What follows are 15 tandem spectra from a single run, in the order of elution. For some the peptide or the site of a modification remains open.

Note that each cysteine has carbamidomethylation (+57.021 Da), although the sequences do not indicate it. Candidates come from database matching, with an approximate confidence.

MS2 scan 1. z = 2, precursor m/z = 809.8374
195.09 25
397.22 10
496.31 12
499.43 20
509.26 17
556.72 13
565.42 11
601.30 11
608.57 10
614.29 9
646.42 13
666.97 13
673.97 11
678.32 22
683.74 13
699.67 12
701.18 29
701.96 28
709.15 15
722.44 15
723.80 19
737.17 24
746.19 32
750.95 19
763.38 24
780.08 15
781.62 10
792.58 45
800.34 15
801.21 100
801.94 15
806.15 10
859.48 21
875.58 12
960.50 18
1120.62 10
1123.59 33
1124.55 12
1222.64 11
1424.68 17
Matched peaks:
* 722.44 = y7+
* 859.48 = y8+ +H
* 960.50 = y9+ +T
* 1123.59 = y10+ +Y
* 1222.64 = y11+ +V
* 1424.68 = y13+ +SD
* 781.62 = y14++ +H
* 195.09 = b2+ +GH
* 397.22 = b4+ +SD
* 496.31 = b5+ +V
* 801.21 = parent-H2O++
* 1124.55 = y10+ isotope
Interpretation: GHSDVYTHECGSGGR [confident, 99%]
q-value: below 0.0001 | Protein match: Transmembrane protein (TGME49_213610, S8F907) | Location: 676-690 | Observed mass: 1617.660 Da

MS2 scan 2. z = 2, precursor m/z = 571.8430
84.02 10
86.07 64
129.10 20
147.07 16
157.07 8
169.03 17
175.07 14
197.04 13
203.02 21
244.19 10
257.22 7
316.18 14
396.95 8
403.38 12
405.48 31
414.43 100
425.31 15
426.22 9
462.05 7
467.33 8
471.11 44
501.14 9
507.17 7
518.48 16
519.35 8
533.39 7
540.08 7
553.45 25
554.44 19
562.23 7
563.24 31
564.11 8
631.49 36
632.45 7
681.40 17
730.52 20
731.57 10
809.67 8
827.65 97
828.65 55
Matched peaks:
* 147.07 = y1+ +K
* 403.38 = y3+ +KK
* 518.48 = y4+ +D
* 631.49 = y5+ +I
* 730.52 = y6+ +V
* 827.65 = y7+ +P
* 414.43 = y7++
* 471.11 = y8++ +L
* 203.02 = b2+ +SD
* 316.18 = b3+ +L
* 129.10 = y1-H2O+
* 257.22 = y2-H2O+
* 809.67 = y7-H2O+
* 405.48 = y7-H2O++
* 462.05 = y8-H2O++
* 175.07 = a2+
* 563.24 = parent-H2O++
* 86.07 = Imm-L/I
* 632.45 = y5+ isotope
* 731.57 = y6+ isotope
* 828.65 = y7+ isotope
Interpretation: SDLPVIDKKK [confident, 99%]
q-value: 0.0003 | Protein match: Autophagy-related protein (TGME49_254120, A0A125YKY6) | Location: 38-47 | Observed mass: 1141.671 Da

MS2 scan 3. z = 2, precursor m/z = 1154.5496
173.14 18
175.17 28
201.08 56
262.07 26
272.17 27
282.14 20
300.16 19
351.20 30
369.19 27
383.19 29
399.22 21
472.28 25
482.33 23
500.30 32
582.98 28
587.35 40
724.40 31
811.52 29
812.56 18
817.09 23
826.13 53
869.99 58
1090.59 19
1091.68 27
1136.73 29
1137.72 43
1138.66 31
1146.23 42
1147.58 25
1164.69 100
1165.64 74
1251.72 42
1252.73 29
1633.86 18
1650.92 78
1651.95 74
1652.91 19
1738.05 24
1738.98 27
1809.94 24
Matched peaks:
* 175.17 = y1+ +R
* 262.07 = y2+ +S
* 399.22 = y3+ +H
* 587.35 = y5+ +ST
* 724.40 = y6+ +H
* 811.52 = y7+ +S
* 1164.69 = y10+ +PQQ
* 1251.72 = y11+ +S
* 1650.92 = y15+
* 826.13 = y15++
* 201.08 = b2+ +EA
* 300.16 = b3+ +V
* 1147.58 = y10-NH3+
* 1633.86 = y15-NH3+
* 817.09 = y15-H2O++
* 282.14 = b3-H2O+
* 369.19 = b4-H2O+
* 173.14 = a2+
* 272.17 = a3+
* 472.28 = a5+
* 482.33 = b5-H2O+ or y4-H2O+
* 500.30 = y4+ or b5+
* 812.56 = y7+ isotope
* 1165.64 = y10+ isotope
* 1252.73 = y11+ isotope
* 1651.95 = y15+ isotope
Interpretation: EAVSLASPNSTSPQQSHSTHSR [confident, 99%]
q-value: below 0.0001 | Protein match: Adaptin c-terminal domain-containing protein (TGME49_272600, S8F1V8) | Location: 828-849 | Observed mass: 2307.085 Da

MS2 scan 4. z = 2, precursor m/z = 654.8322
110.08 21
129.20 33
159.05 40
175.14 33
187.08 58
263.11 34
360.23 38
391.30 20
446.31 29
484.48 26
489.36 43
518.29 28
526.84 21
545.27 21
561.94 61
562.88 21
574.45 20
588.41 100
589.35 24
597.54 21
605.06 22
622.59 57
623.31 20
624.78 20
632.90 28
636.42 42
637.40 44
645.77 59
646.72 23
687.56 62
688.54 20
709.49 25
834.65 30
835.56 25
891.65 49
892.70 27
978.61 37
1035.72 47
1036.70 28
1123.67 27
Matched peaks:
* 175.14 = y1+ +R
* 360.23 = y3+ +GK
* 489.36 = y4+ +E
* 588.41 = y5+ +V
* 687.56 = y6+ +V
* 834.65 = y7+ +F
* 891.65 = y8+ +G
* 446.31 = y8++
* 978.61 = y9+ +S
* 1035.72 = y10+ +G
* 518.29 = y10++
* 561.94 = y11++ +S
* 597.54 = y12++ +A
* 187.08 = b2+ +DA
* 159.05 = a2+
* 645.77 = parent-H2O++
* 589.35 = y5+ isotope
* 688.54 = y6+ isotope
* 892.70 = y8+ isotope
* 1036.70 = y10+ isotope
Interpretation: DASGSGFVVEGKR [confident, 99%]
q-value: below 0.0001 | Protein match: Trypsin domain-containing protein (TGME49_262920, S8F4S0) | Location: 191-203 | Observed mass: 1307.650 Da

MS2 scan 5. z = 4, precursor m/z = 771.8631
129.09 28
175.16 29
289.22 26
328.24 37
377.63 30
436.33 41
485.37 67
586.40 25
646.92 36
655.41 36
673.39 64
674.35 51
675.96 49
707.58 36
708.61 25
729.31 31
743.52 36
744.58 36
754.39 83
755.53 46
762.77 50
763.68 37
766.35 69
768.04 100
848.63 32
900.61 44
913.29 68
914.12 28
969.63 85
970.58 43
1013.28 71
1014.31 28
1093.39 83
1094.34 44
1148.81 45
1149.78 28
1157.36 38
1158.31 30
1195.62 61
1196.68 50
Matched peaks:
* 175.16 = y1+ +R
* 743.52 = y6+
* 485.37 = y8++ +PE
* 1195.62 = y10+ +PE
* 848.63 = y14++
* 913.29 = y15++ +E
* 646.92 = y16+++ +L
* 1013.28 = y17++ +S
* 675.96 = y17+++
* 1093.39 = y18++ +C
* 729.31 = y18+++
* 1157.36 = y19++ +Q
* 586.40 = b5+
* 673.39 = b6+ +S
* 900.61 = b8+ +VQ
* 655.41 = b6-H2O+
* 129.09 = a1+
* 969.63 = y8+ or y16++
* 1196.68 = y10+ isotope
Interpretation: RTAEQSVQCSLEDEKKPEPETNDTHR [confident, 99%]
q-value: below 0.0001 | Protein match: Uncharacterized protein (TGME49_315510, A0A125YVR2) | Location: 124-149 | Observed mass: 3083.423 Da

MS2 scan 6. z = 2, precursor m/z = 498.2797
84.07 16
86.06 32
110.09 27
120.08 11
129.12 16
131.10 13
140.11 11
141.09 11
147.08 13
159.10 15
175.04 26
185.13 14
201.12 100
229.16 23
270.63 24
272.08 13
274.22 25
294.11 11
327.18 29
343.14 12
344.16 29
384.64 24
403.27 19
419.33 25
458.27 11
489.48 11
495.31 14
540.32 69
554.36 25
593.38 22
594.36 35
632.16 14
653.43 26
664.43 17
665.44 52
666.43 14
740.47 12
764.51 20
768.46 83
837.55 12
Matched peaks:
* 147.08 = y1+ +K
* 554.36 = y5+
* 740.47 = y7+ +SV
* 837.55 = y8+ +P
* 419.33 = y8++
* 159.10 = b2+ +SA
* 129.12 = y1-H2O+
* 229.16 = y2-NH3+
* 131.10 = a2+
* 343.14 = b4+ or y3+
* 653.43 = y6+ or b7+
* 489.48 = parent-H2O++
Interpretation: SAPSVPNPVK [confident, 99%]
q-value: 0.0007 | Protein match: Regulator of chromosome condensation (RCC1) repeat-containing protein (TGME49_280770, A0A125YQT3) | Location: 691-700 | Observed mass: 994.545 Da

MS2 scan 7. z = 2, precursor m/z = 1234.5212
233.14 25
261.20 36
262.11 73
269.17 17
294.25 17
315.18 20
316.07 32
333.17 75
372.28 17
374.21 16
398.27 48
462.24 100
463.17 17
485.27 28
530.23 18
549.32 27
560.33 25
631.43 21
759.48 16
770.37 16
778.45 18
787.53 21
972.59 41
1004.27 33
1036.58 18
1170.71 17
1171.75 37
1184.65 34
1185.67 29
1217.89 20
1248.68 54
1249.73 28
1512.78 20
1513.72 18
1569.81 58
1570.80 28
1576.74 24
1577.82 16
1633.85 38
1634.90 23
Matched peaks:
* 294.25 = y2+ +M(+15.99)K
* 549.32 = y5+ +SPA
* 1036.58 = y9+
* 1248.68 = y11+ +PD
* 1576.74 = y14+ +PCA
* 1633.85 = y15+ +G
* 1004.27 = y18++ +PYL
* 262.11 = b2+ +M(+15.99)N
* 333.17 = b3+ +A
* 315.18 = b3-H2O+
* 316.07 = b3-NH3+
* 462.24 = b4+ or y4+
* 1249.73 = y11+ isotope
* 1577.82 = y14+ isotope
* 1634.90 = y15+ isotope
Interpretation: M(+15.99)NAEPYLGPCAPDQCQASPAM(+15.99)K [fairly confident, 90%]
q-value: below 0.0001 | Protein match: Protein kinase (TGME49_231070, S8F667) | Location: 1253-1274 | Observed mass: 2467.028 Da

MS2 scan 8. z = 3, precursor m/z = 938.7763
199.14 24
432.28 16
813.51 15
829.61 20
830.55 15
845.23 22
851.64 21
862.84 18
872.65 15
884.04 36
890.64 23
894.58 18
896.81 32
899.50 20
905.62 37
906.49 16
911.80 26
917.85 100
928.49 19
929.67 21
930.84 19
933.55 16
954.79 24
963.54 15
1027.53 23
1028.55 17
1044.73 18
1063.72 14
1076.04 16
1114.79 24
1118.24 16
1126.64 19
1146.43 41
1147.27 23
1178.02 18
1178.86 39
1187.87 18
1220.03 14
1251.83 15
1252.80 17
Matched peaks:
* 928.49 = y7+
* 1027.53 = y8+ +V
* 1126.64 = y9+ +V
* 829.61 = y14++
* 954.79 = y16++ +HI
* 1076.04 = y19++ +AAT
* 1178.02 = y21++ +GM(+15.99)
* 1251.83 = y22++ +F
* 199.14 = b2+ +TP
* 1044.73 = b10+
* 845.23 = b16++
* 894.58 = b17++ +V
* 1063.72 = b20-H2O++
* 432.28 = a4+ or b12+++
* 1028.55 = y8+ isotope
Interpretation: TPNFGM(+15.99)AATHIHGSLHVVEQEGM(+15.99)YR [fairly confident, 90%]
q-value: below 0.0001 | Protein match: Myosin-B/C (O00936) | Location: 986-1010 | Observed mass: 2813.307 Da

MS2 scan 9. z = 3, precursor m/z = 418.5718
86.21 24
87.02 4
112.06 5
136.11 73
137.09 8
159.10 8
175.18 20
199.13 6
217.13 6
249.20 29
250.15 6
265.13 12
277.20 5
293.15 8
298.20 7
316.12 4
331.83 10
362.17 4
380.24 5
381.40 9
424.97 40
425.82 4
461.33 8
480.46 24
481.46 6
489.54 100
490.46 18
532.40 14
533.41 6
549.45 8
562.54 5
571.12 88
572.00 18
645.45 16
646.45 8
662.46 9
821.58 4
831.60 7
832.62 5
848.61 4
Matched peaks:
* 175.18 = y1+ +R
* 549.45 = y4+ +AFR
* 662.46 = y5+ +L
* 331.83 = y5++
* 381.40 = y6++ +V
* 848.61 = y7+ +S
* 424.97 = y7++
* 489.54 = y8++ +E
* 571.12 = y9++ +Y
* 277.20 = b2+ +LY
* 461.33 = y3-NH3+
* 532.40 = y4-NH3+
* 645.45 = y5-NH3+
* 480.46 = y8-H2O++
* 249.20 = a2+
* 86.21 = Imm-L/I
* 136.11 = Imm-Y
* 533.41 = y4-NH3+ isotope
* 646.45 = y5-NH3+ isotope
Interpretation: LYESVLAFRR [confident, 99%]
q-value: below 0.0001 | Protein match: Transmembrane protein (TGME49_215980, A0A125YHJ4) | Location: 93-102 | Observed mass: 1252.694 Da

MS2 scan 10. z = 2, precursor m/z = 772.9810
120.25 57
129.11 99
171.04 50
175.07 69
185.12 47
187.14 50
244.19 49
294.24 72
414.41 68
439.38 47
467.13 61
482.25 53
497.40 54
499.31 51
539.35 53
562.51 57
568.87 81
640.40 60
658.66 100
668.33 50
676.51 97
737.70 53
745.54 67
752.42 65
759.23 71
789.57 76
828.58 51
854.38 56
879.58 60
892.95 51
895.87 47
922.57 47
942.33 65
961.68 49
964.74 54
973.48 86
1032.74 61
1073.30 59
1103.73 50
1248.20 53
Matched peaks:
* 961.68 = y8+
* 1032.74 = y9+ +A
* 1103.73 = y10+ +A
* 171.04 = b2+ +IG
* 922.57 = b10+
* 129.11 = y1-H2O+
Interpretation: IGASLAALQPHLLLK [leaning, 80%]
Observed mass: 1543.947 Da

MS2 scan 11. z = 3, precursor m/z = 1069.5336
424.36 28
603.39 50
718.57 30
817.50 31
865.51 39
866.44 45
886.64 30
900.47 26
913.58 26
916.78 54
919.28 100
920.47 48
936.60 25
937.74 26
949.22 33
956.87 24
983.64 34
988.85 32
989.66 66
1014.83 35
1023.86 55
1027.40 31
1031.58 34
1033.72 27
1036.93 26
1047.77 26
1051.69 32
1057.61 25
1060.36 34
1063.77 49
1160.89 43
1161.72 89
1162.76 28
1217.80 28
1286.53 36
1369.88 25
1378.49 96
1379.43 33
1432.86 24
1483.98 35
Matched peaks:
* 603.39 = y5+
* 718.57 = y6+ +D
* 817.50 = y7+ +V
* 1031.58 = y9+ +DV
* 1432.86 = y13+
* 1217.80 = y21++
* 1286.53 = y22++ +H
* 1378.49 = y24++ +PS
* 919.28 = y24+++
* 956.87 = y25+++ +L
* 886.64 = b9+
* 1033.72 = b10+ +F
* 1161.72 = b11+ +Q
* 424.36 = a5+
* 1023.86 = y18++ or b19++
* 1160.89 = y20++ or y10+
* 1369.88 = b13-H2O+ or y24-NH3++
* 1063.77 = parent-H2O+++
* 1162.76 = b11+ isotope
Interpretation: AGLPLPSHLFQPEEEESGKEDVVDQSLQK [fairly confident, 90%]
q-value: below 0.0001 | Protein match: Uncharacterized protein (TGME49_201270, S8GP32) | Location: 585-613 | Observed mass: 3205.579 Da

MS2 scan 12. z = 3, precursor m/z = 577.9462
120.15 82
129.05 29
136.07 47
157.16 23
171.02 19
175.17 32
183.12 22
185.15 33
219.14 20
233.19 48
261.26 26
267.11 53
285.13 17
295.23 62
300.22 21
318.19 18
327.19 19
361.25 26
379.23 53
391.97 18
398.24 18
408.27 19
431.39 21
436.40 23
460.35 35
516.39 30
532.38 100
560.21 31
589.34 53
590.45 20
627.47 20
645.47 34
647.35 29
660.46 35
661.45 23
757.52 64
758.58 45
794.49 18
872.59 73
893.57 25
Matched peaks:
* 175.17 = y1+ +R
* 361.25 = y3+ +AD
* 460.35 = y4+ +V
* 589.34 = y5+ +E
* 660.46 = y6+ +A
* 757.52 = y7+ +P
* 379.23 = y7++
* 872.59 = y8+ +D
* 295.23 = b2+ +FF
* 408.27 = b3+ +I
* 157.16 = y1-H2O+
* 267.11 = a2+
* 120.15 = Imm-F
* 136.07 = Imm-Y
* 590.45 = y5+ isotope
Interpretation: FFITSTYDPAEVADR [confident, 99%]
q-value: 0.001 | Protein match: Rhoptry metalloprotease toxolysin TLN1 (TLN1, S8G9G0) | Location: 1497-1511 | Observed mass: 1730.817 Da

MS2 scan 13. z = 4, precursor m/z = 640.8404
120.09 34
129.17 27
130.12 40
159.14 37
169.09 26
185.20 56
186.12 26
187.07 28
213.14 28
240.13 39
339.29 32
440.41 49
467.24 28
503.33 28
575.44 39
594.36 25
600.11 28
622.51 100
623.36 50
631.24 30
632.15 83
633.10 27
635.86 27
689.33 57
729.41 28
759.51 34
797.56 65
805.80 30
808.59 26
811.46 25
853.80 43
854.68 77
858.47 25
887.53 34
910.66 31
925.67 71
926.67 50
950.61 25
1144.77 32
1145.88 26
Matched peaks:
* 503.33 = y4+
* 631.24 = y5+ +Q
* 759.51 = y6+ +Q
* 887.53 = y7+ +Q
* 1144.77 = y10+ +ASV
* 805.80 = y15++
* 622.51 = b7+
* 808.59 = b8+ +W
* 440.41 = b9++ +A
* 950.61 = b10+ +A
* 635.86 = b14-H2O++
* 594.36 = a7+
* 159.14 = Imm-W
* 623.36 = b7+ isotope
* 1145.88 = y10+ isotope
Interpretation: AHGVSAVWAAPAAVQASVQQQLQSR [fairly confident, 90%]
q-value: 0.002 | Protein match: Transmembrane protein (TGME49_213910, S8FC61) | Location: 326-350 | Observed mass: 2559.332 Da

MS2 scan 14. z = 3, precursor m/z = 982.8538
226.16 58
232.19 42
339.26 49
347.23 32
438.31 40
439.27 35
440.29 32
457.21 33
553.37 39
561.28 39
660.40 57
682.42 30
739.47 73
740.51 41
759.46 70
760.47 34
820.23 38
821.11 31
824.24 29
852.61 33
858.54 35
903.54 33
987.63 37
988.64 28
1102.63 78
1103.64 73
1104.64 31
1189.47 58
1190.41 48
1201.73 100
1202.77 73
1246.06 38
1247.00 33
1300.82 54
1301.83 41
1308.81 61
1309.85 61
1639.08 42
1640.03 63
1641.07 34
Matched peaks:
* 232.19 = y2+ +GR
* 347.23 = y3+ +D
* 561.28 = y5+ +VD
* 660.40 = y6+ +V
* 759.46 = y7+ +V
* 858.54 = y8+ +V
* 987.63 = y9+ +E
* 1102.63 = y10+ +D
* 1201.73 = y11+ +V
* 1300.82 = y12+ +V
* 1639.08 = y15+ +PQL
* 820.23 = y15++
* 1189.47 = y24++
* 1246.06 = y25++ +L
* 1308.81 = b15+
* 824.24 = b18++ +PQL
* 553.37 = b6-NH3+
* 760.47 = y7+ isotope
* 988.64 = y9+ isotope
* 1202.77 = y11+ isotope
* 1301.83 = y12+ isotope
* 1309.85 = b15+ isotope
Interpretation: LGNTALGGGGDKPAVPQLVVDEVVVVDDGR [fairly confident, 90%]
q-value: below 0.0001 | Protein match: Uncharacterized protein (TGME49_295420, A0A125YIK6) | Location: 544-573 | Observed mass: 2945.540 Da

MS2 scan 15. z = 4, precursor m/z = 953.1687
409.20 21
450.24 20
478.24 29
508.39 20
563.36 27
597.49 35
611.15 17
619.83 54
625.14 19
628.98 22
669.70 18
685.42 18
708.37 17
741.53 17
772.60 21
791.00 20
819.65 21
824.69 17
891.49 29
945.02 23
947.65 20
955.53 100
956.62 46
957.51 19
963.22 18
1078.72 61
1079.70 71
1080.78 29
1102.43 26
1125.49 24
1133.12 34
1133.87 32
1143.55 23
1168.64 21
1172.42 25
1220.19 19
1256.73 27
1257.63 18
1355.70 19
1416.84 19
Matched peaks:
* 450.24 = y4+
* 597.49 = y5+ +F
* 955.53 = y8+ +PNF
* 478.24 = y8++
* 1102.43 = y9+ +M(+15.99)
* 1416.84 = y12+ +EGQ
* 1078.72 = y19++
* 741.53 = b7+
* 1143.55 = b11+
* 1256.73 = b12+ +L
* 628.98 = b12++
* 1355.70 = b13+ +V
* 1125.49 = b11-H2O+
* 956.62 = y8+ isotope
* 1257.63 = b12+ isotope
Interpretation: EGGCSYSFGPTLVIGEPDEAAQQEGQM(+15.99)PNFFGM(+15.99)AR [fairly confident, 90%]
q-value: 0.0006 | Protein match: Eukaryotic porin, putative (TGME49_218280, A0A125YIH2) | Location: 206-240 | Observed mass: 3808.646 Da

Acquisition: In terms of species, the sample is from Toxoplasma gondii. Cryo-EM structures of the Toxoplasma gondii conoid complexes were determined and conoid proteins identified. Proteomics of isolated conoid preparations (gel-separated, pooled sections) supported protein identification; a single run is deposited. For digestion, trypsin was used. MS/MS acquired on Orbitrap Eclipse. MS2 resolution: low (0.5 m/z tolerance).